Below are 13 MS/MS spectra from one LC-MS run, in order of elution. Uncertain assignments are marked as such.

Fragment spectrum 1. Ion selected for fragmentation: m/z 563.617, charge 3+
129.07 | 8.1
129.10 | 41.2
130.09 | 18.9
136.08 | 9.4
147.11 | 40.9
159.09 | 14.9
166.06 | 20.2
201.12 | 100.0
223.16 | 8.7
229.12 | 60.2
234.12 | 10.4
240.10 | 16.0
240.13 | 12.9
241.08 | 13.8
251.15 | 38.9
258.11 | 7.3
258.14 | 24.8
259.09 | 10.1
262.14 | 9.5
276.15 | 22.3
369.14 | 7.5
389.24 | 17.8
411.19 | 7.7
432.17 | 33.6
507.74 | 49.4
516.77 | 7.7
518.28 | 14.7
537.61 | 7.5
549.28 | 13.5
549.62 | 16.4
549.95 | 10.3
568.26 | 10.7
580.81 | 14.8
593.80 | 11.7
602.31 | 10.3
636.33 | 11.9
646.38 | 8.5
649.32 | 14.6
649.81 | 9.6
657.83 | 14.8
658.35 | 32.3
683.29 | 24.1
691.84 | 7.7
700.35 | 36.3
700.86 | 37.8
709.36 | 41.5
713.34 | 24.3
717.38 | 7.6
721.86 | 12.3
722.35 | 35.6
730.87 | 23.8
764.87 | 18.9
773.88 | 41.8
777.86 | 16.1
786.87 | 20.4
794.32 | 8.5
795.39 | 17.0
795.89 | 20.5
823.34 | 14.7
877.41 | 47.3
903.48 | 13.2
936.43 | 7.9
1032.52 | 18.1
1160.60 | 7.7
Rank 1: (carb)-VEEQKEEQKELEK [0.99]
Monoisotopic mass: 1687.8265 Da
Assigned peaks: y1-H2O = 129.10; y1-NH3 = 130.09; y1 = 147.11; y2-H2O = 258.14; y2 = 276.15; y3 = 389.24; y8^2 = 516.77; y4 = 518.28; y9^2 = 580.81; y10-NH3^2 = 636.33; y5 = 646.38; y11-H2O^2 = 700.35; y11-H2O^2 isotope = 700.86; y11^2 = 709.36; y12-H2O^2 = 764.87; y12^2 = 773.88; y7 = 903.48; y8 = 1032.52; y9 = 1160.60

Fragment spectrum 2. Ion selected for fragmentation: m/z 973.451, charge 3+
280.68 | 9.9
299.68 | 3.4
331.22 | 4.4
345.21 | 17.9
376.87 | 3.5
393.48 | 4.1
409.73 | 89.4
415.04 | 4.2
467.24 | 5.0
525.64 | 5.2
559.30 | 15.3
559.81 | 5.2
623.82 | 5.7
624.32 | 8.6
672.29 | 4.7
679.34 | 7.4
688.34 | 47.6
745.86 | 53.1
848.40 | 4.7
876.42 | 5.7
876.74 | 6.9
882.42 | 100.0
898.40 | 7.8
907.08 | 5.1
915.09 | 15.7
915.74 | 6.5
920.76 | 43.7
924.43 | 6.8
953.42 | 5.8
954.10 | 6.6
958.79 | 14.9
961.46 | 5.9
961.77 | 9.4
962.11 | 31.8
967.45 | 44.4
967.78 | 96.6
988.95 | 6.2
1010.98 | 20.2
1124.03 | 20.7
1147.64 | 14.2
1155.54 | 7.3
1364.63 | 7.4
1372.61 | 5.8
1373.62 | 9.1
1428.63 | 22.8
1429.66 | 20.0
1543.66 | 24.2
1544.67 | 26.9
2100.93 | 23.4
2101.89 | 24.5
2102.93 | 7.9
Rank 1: ASN(deam)GNARPETVTNDDEEALDEETKRR [0.75]; or ASNGN(deam)ARPETVTNDDEEALDEETKRR [0.10]
The fragments leave the site open.
Assigned peaks under the best match: y4^2 = 280.68; y2 = 331.22; y5^2 = 345.21; y6^2 = 409.73; y7^2 = 467.24; y9^2 = 559.30; y10^2 = 623.82; y10^2 isotope = 624.32; y11-H2O^2 = 679.34; y11^2 = 688.34; y12^2 = 745.86; y23^3 = 882.42; b9 = 898.40; y24^3 = 920.76; parent-H2O^3 = 967.45; parent-NH3^3 = 967.78; y17^2 = 1010.98; y19^2 = 1124.03; b25^2 = 1372.61; b14 = 1428.63; b15 = 1543.66; b15 isotope = 1544.67

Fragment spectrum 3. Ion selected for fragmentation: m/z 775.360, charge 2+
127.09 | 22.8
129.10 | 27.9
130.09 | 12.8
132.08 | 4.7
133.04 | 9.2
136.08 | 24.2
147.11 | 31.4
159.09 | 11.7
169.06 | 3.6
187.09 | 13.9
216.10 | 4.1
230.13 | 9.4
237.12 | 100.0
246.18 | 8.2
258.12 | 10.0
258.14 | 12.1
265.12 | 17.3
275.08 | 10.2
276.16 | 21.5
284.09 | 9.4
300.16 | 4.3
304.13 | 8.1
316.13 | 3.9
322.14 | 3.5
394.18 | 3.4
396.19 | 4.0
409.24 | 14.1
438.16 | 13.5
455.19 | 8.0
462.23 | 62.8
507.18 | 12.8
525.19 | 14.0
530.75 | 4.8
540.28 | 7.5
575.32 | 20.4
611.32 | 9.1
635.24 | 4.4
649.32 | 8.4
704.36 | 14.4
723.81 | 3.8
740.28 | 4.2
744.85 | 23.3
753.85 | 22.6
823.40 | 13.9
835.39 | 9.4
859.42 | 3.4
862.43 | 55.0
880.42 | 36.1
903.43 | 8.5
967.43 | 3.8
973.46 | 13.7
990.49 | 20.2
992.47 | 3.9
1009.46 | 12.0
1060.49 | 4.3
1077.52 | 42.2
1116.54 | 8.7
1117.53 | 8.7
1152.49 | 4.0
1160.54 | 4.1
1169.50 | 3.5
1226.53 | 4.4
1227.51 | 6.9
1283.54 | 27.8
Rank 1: (carb)-EGDKSQSAEIWEK [0.70]; or EGDK(carb)SQSAEIWEK [0.25]
The fragments leave the site open.
Assigned peaks under the best match: y1-H2O = 129.10; y1-NH3 = 130.09; y1 = 147.11; imm W = 159.09; y2-H2O = 258.14; y2 = 276.16; b4-H2O = 455.19; y3 = 462.23; y9-NH3^2 = 530.75; y4 = 575.32; y5 = 704.36; y7 = 862.43; y8-NH3 = 973.46; y8 = 990.49; y9-NH3 = 1060.49; y9 = 1077.52

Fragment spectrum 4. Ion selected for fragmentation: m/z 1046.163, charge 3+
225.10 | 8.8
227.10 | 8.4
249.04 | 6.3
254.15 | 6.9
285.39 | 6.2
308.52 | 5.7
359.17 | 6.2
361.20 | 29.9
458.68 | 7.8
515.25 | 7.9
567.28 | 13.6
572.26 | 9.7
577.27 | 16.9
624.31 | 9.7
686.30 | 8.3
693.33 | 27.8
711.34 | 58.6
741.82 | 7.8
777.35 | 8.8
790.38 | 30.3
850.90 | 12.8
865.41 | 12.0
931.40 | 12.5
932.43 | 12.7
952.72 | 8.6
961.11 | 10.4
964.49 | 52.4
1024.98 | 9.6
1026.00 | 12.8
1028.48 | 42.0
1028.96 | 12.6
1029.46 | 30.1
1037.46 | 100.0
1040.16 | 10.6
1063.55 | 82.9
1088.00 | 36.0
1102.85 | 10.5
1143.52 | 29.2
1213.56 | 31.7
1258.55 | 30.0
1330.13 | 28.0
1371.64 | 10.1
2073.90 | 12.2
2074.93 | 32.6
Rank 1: AALSHSGSPGVVPEGNGTFLDDTHNVSEWR [0.90]
Monoisotopic mass: 3135.4646 Da
Assigned peaks: int SH = 225.10; int PE = 227.10; int PGV = 254.15; y2 = 361.20; b6 = 567.28; y9^2 = 572.26; y4 = 577.27; b7 = 624.31; b8-H2O = 693.33; b8 = 711.34; y6 = 790.38; b10 = 865.41; y27^3 = 961.11; b11 = 964.49; y8 = 1028.48; y18-NH3^2 = 1028.96; y18-NH3^2 isotope = 1029.46; y18^2 = 1037.46; parent-H2O^3 = 1040.16; b12 = 1063.55; y9 = 1143.52; y22^2 = 1213.56; y10 = 1258.55; y11 = 1371.64; y18 = 2073.90

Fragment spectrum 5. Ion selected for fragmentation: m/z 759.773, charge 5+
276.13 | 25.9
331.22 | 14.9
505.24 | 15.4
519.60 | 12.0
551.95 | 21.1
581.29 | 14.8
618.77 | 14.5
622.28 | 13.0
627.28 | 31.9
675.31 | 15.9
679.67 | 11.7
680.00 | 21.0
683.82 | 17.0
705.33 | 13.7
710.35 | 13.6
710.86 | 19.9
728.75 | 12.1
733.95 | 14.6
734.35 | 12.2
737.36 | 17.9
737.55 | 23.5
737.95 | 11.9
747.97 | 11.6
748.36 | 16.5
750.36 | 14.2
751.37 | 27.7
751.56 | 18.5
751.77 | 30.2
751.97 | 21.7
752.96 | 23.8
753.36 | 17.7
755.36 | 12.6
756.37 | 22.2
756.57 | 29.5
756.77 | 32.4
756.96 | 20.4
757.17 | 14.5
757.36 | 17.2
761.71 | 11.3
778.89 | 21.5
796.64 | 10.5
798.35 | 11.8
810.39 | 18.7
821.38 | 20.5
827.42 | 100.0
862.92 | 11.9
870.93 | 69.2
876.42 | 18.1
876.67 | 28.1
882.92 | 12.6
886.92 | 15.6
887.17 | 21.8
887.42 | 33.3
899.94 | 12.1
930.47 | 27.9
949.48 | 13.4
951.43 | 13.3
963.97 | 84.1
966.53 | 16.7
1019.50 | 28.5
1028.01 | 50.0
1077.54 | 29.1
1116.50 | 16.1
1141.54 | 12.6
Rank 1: (carb)-LHSFESHKDEIFQVQWSPHNETILASSGTDRR [0.90]
Monoisotopic mass: 3793.8197 Da
Assigned peaks: int FQ = 276.13; y2 = 331.22; b8^2 = 505.24; y14^3 = 519.60; y15^3 = 551.95; b10-NH3^2 = 618.77; b10^2 = 627.28; b11-NH3^2 = 675.31; b11^2 = 683.82; y13^2 = 710.35; y13^2 isotope = 710.86; b12-H2O^2 = 748.36; parent-NH3^5 = 756.37; parent-NH3^5 isotope = 756.57; parent-NH3^5 2nd isotope = 756.77; b12^2 = 757.36; y14^2 = 778.89; y21^3 = 810.39; b13^2 = 821.38; y15^2 = 827.42; b14^2 = 870.93; y17^2 = 963.97; y18-NH3^2 = 1019.50; y19^2 = 1077.54

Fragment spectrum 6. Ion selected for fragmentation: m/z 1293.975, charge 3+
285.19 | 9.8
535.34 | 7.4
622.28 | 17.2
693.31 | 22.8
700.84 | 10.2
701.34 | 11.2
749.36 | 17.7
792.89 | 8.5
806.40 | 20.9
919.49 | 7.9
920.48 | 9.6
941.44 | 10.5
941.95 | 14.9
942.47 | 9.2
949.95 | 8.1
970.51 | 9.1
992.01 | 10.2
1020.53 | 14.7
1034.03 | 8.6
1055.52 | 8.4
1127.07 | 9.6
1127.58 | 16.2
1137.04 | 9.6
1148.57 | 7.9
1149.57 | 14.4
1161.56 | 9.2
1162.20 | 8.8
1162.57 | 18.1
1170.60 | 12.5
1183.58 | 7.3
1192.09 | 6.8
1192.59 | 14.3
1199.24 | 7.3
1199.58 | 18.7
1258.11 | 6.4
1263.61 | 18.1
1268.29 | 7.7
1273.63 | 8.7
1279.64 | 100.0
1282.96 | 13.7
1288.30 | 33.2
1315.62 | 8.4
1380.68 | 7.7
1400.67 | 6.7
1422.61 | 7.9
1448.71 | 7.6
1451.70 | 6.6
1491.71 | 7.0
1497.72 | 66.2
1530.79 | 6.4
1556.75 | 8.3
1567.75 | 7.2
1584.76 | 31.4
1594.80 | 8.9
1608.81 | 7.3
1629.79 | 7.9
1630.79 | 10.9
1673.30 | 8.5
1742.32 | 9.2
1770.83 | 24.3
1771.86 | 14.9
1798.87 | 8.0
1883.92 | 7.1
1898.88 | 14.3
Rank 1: (carb)-LKLHSFESHKDEIFQVQWSPHNETILASSGTDR [0.99]
Monoisotopic mass: 3878.8976 Da
Assigned peaks: b2 = 285.19; b4 = 535.34; y6 = 622.28; y7 = 693.31; y13^2 = 700.84; y13^2 isotope = 701.34; y14^2 = 749.36; y15^2 = 792.89; y8 = 806.40; y9 = 919.49; y17-NH3^2 = 941.44; y17^2 = 949.95; y10 = 1020.53; b17^2 = 1055.52; y20^2 = 1137.04; b18^2 = 1148.57; y11 = 1149.57; b19-NH3^2 = 1183.58; b19^2 = 1192.09; b19^2 isotope = 1192.59; y31^3 = 1199.24; y31^3 isotope = 1199.58; y22^2 = 1258.11; y12 = 1263.61; parent-NH3^3 = 1288.30; y23^2 = 1315.62; y13 = 1400.67; y26^2 = 1491.71; y14 = 1497.72; y15-NH3 = 1567.75; y15 = 1584.76; y28^2 = 1629.79; y29^2 = 1673.30; y16 = 1770.83; y17 = 1898.88

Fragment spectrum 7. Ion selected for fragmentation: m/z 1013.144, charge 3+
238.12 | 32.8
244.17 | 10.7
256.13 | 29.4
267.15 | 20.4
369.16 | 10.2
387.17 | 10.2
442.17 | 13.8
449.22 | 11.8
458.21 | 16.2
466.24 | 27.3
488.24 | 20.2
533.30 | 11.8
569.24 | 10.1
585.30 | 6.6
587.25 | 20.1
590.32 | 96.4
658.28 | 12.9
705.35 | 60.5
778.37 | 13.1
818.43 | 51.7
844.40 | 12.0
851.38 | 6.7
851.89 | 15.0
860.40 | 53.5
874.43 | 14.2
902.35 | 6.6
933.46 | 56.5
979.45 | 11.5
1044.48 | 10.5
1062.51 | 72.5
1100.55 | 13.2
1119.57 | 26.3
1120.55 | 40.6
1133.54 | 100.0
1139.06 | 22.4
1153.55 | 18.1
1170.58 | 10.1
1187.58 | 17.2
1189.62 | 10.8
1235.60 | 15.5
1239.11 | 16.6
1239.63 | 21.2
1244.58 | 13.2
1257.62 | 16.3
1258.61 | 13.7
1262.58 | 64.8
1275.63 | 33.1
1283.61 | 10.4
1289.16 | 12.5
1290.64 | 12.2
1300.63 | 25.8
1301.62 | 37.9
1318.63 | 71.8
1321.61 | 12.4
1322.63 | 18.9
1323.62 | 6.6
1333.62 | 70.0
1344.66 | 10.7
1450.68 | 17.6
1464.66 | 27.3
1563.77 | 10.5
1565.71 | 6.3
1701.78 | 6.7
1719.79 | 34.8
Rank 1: (carb)-FFKLQQHQSMPGTMAEAEDLDGGTLSR [0.98]
Monoisotopic mass: 3036.4070 Da
Assigned peaks: int PGT-H2O = 238.12; int PGT = 256.13; int MPGT = 387.17; b3-NH3 = 449.22; int PGTMA = 458.21; b3 = 466.24; y5 = 533.30; b9-H2O^2 = 585.30; int PGTMAE = 587.25; y6 = 590.32; y7 = 705.35; b13-H2O^2 = 778.37; y8 = 818.43; y17-H2O^2 = 851.38; y17^2 = 860.40; y9 = 933.46; b17-H2O^2 = 979.45; y10 = 1062.51; b8 = 1100.55; y11 = 1133.54; b9 = 1187.58; y12 = 1262.58; a10 = 1290.64; b10-H2O = 1300.63; b10-H2O isotope = 1301.62; b10 = 1318.63; y13 = 1333.62; y14 = 1464.66; y15 = 1565.71; y17-H2O = 1701.78; y17 = 1719.79

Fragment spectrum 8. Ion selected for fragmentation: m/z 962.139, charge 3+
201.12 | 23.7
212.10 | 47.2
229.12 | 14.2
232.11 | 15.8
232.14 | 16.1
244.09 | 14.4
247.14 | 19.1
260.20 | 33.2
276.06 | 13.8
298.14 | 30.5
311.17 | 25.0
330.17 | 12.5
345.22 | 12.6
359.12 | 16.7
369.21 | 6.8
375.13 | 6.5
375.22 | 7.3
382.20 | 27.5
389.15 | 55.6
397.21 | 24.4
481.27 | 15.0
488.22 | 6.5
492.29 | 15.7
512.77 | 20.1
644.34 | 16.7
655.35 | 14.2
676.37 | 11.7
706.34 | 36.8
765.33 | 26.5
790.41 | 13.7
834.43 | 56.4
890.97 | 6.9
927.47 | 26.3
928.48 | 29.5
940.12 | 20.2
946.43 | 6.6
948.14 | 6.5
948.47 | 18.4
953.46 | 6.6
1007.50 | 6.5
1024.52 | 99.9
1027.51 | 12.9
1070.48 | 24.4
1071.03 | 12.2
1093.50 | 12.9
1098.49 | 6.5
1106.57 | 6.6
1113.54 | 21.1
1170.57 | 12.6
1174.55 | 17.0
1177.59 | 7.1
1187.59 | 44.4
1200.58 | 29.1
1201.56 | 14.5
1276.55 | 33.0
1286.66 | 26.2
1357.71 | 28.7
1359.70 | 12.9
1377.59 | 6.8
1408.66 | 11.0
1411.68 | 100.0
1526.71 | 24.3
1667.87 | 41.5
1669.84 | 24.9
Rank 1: IDC(cam)VSK(carb)NEDIPNVAVYPHNGMIDLK [0.85]; or (carb)-IDC(cam)VSKNEDIPNVAVYPHNGMIDLK [0.15]
The fragments leave the site open.
Monoisotopic mass: 2883.3895 Da
Assigned peaks under the best match: a2 = 201.12; b2 = 229.12; y2 = 260.20; int PNV = 311.17; int NED = 359.12; int DC(cam)V = 375.13; y3 = 375.22; b3 = 389.15; int PNVAV = 481.27; b4 = 488.22; y9^2 = 512.77; int PNVAVY = 644.34; y6 = 676.37; y7 = 790.41; y15^2 = 834.43; y16^2 = 890.97; y8 = 927.47; y8 isotope = 928.48; y9-NH3 = 1007.50; y9 = 1024.52; y10-NH3 = 1170.57; y10 = 1187.59; y11 = 1286.66; y12 = 1357.71; y15 = 1667.87

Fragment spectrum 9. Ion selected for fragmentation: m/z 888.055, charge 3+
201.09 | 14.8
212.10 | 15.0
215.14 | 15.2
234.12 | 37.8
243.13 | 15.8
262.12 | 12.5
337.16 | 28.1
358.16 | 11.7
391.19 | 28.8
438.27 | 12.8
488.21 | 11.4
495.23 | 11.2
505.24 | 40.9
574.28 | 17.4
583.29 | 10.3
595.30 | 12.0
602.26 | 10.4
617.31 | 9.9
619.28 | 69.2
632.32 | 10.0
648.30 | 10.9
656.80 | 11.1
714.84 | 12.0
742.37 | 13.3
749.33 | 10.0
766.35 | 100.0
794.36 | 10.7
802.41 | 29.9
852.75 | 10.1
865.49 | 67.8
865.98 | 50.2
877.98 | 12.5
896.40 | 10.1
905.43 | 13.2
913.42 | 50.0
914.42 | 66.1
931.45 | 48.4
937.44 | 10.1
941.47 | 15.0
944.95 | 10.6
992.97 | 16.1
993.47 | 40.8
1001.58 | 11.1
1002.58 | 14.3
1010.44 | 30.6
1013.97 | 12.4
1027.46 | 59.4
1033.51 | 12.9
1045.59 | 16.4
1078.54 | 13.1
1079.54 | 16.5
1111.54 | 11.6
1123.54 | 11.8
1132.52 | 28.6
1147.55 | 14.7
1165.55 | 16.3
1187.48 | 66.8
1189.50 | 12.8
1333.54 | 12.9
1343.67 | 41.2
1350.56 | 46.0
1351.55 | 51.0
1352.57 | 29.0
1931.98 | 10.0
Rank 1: QAHPPTGLEFSM(ox)YC(cam)NFFNNSER [0.99]
Monoisotopic mass: 2661.1377 Da
Assigned peaks: int LE-CO = 215.14; int NF-CO = 234.12; int LE = 243.13; int NF = 262.12; b3 = 337.16; y3 = 391.19; y4-NH3 = 488.21; y4 = 505.24; b11-H2O^2 = 574.28; b11^2 = 583.29; int PPTGLE = 595.30; y5-NH3 = 602.26; y5 = 619.28; b6 = 632.32; b12-NH3^2 = 648.30; b12^2 = 656.80; y6-NH3 = 749.33; y6 = 766.35; b8 = 802.41; y7-NH3 = 896.40; y7 = 913.42; b9-NH3 = 914.42; b9 = 931.45; y8-NH3 = 1010.44; y8 = 1027.46; b10 = 1078.54; b10 isotope = 1079.54; b11-H2O = 1147.55; b11 = 1165.55; y9 = 1187.48; y10-NH3 = 1333.54; y10 = 1350.56

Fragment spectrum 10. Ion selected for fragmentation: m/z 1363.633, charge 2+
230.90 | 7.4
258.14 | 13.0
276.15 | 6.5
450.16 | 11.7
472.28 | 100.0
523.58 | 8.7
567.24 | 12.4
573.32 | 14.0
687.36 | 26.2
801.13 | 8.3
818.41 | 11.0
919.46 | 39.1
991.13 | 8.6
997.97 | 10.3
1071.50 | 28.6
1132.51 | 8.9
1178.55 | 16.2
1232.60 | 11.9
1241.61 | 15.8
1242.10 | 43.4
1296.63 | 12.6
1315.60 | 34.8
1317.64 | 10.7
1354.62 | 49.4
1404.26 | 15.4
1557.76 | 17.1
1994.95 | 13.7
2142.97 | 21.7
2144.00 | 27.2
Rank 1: EDGPSVFGSFFLQHC(cam)VTMNTPVEK [0.90]
Monoisotopic mass: 2725.2516 Da
Assigned peaks: y2-H2O = 258.14; y2 = 276.15; y4 = 472.28; b6-H2O = 567.24; y5 = 573.32; y6 = 687.36; y7 = 818.41; y8 = 919.46; y17^2 = 997.97; y18^2 = 1071.50; y10 = 1178.55; y22-H2O^2 = 1232.60; y22^2 = 1241.61; y11 = 1315.60; parent-H2O^2 = 1354.62; y17 = 1994.95

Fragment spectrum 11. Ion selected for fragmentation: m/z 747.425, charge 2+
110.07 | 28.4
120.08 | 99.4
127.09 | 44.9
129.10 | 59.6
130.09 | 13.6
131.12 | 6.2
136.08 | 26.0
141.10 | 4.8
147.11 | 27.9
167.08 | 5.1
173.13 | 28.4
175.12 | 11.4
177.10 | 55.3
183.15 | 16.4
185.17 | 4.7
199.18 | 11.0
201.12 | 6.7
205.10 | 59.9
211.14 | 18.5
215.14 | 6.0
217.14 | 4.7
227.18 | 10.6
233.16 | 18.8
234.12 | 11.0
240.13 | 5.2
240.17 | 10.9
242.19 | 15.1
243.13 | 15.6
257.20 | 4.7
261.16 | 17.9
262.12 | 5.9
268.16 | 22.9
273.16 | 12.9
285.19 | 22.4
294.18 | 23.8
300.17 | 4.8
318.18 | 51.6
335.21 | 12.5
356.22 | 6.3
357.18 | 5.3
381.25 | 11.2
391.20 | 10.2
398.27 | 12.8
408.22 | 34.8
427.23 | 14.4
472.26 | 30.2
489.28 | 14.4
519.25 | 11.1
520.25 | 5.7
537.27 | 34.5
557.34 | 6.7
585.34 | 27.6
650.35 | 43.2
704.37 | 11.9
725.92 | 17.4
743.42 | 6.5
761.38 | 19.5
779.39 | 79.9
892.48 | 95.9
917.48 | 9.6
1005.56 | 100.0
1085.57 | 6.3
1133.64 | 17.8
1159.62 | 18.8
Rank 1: GFLK(carb)LIEIENFK [0.75]; or (carb)-GFLKLIEIENFK [0.25]
The fragments leave the site open.
Assigned peaks under the best match: imm F = 120.08; y1-H2O = 129.10; y1-NH3 = 130.09; y1 = 147.11; a2 = 177.10; int LI-CO = 199.18; b2 = 205.10; int IE-CO = 215.14; int LI = 227.18; int FL-CO = 233.16; int NF-CO = 234.12; int IE = 243.13; int LK(carb)-CO = 257.20; int FL = 261.16; int NF = 262.12; int LK(carb) = 285.19; y2 = 294.18; b3-H2O = 300.17; b3 = 318.18; int LIE = 356.22; int IEN = 357.18; y3-NH3 = 391.20; int LK(carb)L = 398.27; y3 = 408.22; b4-NH3 = 472.26; b4 = 489.28; y4-H2O = 519.25; y4 = 537.27; b5-NH3 = 585.34; y5 = 650.35; y6-H2O = 761.38; y6 = 779.39; y7 = 892.48; y8 = 1005.56; y9-NH3 = 1159.62

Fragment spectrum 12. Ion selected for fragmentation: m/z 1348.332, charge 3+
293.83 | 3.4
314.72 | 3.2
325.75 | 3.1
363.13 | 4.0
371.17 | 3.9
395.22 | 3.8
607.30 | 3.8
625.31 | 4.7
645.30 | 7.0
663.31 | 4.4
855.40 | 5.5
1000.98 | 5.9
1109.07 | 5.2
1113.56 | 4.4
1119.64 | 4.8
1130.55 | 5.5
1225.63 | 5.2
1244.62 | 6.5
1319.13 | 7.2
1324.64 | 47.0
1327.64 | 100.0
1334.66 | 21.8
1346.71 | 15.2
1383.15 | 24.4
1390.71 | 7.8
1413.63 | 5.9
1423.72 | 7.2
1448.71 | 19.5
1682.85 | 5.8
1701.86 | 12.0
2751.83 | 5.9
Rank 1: (carb)-FTSAGQASKNIIQPPSC(cam)VLHYYNVPLC(cam)VTEETFTK [0.60]
Assigned peaks: int PLC(cam) = 371.17; y3 = 395.22; y5-H2O = 607.30; y5 = 625.31; y7 = 855.40; y16^2 = 1000.98; b11-H2O = 1130.55; b12-NH3 = 1244.62; y22-NH3^2 = 1319.13; y11 = 1324.64; y22^2 = 1327.64; y23-NH3^2 = 1383.15; y12 = 1423.72

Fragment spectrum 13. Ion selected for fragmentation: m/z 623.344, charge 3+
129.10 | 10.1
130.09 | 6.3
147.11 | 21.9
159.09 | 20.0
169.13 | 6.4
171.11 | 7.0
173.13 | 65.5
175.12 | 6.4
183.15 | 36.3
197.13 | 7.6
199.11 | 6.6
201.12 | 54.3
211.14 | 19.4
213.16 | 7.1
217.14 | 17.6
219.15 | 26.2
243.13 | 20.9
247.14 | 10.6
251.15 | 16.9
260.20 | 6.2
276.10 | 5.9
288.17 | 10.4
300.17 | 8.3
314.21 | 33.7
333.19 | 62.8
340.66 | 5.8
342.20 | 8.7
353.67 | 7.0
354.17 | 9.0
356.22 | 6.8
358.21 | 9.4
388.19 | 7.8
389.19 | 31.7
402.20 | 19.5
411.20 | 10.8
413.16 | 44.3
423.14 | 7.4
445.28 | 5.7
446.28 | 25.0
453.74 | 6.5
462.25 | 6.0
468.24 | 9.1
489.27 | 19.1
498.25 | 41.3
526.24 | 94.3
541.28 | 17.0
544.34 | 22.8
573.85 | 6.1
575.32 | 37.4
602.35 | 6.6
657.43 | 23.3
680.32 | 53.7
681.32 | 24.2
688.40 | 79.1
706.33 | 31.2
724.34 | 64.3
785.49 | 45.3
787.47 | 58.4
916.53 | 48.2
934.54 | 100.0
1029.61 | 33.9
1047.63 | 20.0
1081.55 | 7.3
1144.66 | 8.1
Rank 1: M(ox)QHIPTPLFVLEIWK [0.99]
Monoisotopic mass: 1867.0066 Da
Assigned peaks: y1-H2O = 129.10; y1-NH3 = 130.09; y1 = 147.11; imm W = 159.09; int PT-CO = 171.11; int IP-CO = 183.15; int PT = 199.11; int IP = 211.14; int VL = 213.16; int FV-CO = 219.15; int LE = 243.13; int FV = 247.14; int HI = 251.15; b2 = 276.10; int IW = 300.17; y2 = 333.19; int VLE = 342.20; b6-H2O^2 = 353.67; int LEI = 356.22; int PLF = 358.21; b7-H2O^2 = 402.20; b7^2 = 411.20; b3 = 413.16; y3 = 446.28; b4-CH4SO = 462.25; int FVLE = 489.27; a4 = 498.25; b4 = 526.24; b9^2 = 541.28; y4 = 575.32; y5 = 688.40; b6-H2O = 706.33; b6 = 724.34; y6 = 787.47; y7-H2O = 916.53; y7 = 934.54; y8-H2O = 1029.61; y8 = 1047.63; b9 = 1081.55; y9 = 1144.66

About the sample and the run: The sample was taken from Homo sapiens. Conditions of this sample: strain: LoVo. The digestion used trypsin. Peptide fragmentation: HCD.